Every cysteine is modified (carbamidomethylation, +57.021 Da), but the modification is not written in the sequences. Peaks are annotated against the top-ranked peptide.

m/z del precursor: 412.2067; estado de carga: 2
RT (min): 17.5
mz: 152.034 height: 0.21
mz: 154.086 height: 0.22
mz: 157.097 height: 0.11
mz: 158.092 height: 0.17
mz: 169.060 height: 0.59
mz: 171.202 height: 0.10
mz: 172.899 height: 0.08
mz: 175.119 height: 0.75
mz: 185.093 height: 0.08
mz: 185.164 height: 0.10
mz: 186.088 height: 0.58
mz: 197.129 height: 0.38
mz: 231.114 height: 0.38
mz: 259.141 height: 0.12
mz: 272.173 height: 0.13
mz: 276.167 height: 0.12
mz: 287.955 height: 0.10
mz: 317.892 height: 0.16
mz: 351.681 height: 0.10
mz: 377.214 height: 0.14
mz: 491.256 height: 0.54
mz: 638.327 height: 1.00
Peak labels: 175.119 -> y1, 276.167 -> y2, 377.214 -> y3, 491.256 -> y4, 638.327 -> y5, 186.088 -> b2, 259.141 -> y2-NH3, 169.060 -> b2-NH3, 158.092 -> a2
What it could be:
- GQFNTTR [99%]
Modifications: none
Chemical formula: C34H54N12O12
Calculated monoisotopic mass: 822.3984 Da
Precursor mass error: +0.5 ppm
Intensity explained: 65%
Cleavages seen: 5 of 6
Protein match: Oxysterol-binding protein-related protein 6 (Osbpl6, Q8BXR9)
Organism: Mus musculus
Precursor neutral mass: 822.399 Da
Residues whose order the peaks leave open: G1-Q2

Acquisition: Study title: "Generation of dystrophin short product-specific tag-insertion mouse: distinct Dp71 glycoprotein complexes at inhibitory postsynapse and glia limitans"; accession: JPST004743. Organism: Mus musculus. The study built a mouse with a hemagglutinin (HA) tag inserted specifically into the short dystrophin product Dp71, to follow native Dp71 expression in the brain. Anti-HA pull-downs were used to find Dp71 binding partners in synaptic and glial complexes. The one run deposited comes from the tag-insertion (transgenic) mouse. Cleavage enzyme: trypsin. The spectra come from Q Exactive, and fragmentation was by HCD.